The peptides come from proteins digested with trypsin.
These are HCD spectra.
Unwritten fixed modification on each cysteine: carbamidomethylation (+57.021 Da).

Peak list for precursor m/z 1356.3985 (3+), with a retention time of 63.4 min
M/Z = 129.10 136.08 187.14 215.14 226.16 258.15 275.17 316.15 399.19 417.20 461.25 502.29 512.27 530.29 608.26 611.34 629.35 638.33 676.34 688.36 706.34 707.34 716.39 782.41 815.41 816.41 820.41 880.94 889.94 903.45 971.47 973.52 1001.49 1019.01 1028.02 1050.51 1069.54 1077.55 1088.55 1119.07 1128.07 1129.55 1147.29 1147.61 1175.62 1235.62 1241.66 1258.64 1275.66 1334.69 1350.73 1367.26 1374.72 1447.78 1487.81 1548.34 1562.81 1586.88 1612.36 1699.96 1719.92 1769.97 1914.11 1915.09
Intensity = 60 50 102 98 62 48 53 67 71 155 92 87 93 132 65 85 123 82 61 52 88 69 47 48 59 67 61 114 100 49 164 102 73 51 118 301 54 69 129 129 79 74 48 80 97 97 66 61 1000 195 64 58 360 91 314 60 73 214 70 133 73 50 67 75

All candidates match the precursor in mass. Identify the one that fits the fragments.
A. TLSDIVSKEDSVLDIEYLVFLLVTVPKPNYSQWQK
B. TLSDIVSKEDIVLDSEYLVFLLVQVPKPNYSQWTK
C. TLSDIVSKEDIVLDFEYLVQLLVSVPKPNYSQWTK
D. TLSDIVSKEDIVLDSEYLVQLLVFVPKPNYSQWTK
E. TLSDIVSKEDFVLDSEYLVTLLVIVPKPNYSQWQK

Choice E (TLSDIVSKEDFVLDSEYLVTLLVIVPKPNYSQWQK). Tally of matched b and y ions: 16 for A, 9 for B, 9 for C, 9 for D and 29 for E.

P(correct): 99%
Fragment matches: 1275.66 y10, 1374.72 y11, 1487.81 y12, 1050.51 y8, 1586.88 y13, 1334.69 b12, 971.47 b17(2+), 417.20 b4, 1699.96 y14, 530.29 b5, 1088.55 b10, 1119.07 b20-H2O(2+), 629.35 b6, 1028.02 b18(2+), 880.94 b16-H2O(2+), 187.14 a2, 973.52 b9, 889.94 b16(2+), 215.14 b2, 1235.62 b11, 1175.62 b21-H2O(2+), 512.27 b5-H2O, 461.25 y3, 1447.78 b13, 502.29 a5, 611.34 b6-H2O, 638.33 y10(2+), 1128.07 b20(2+), 1562.81 b14, 1719.92 y29(2+), 399.19 b4-H2O, 1612.36 y27(2+), 1077.55 b19(2+), 316.15 int LSD, 816.41 b15-H2O(2+), 1350.73 precursor-NH3(3+), 226.16 int PK, 676.34 y5, 129.10 y1-H2O, 1367.26 y23(2+), 275.17 y2, 1019.01 b18-H2O(2+), 136.08 Y immonium, 258.15 y2-NH3, 716.39 b7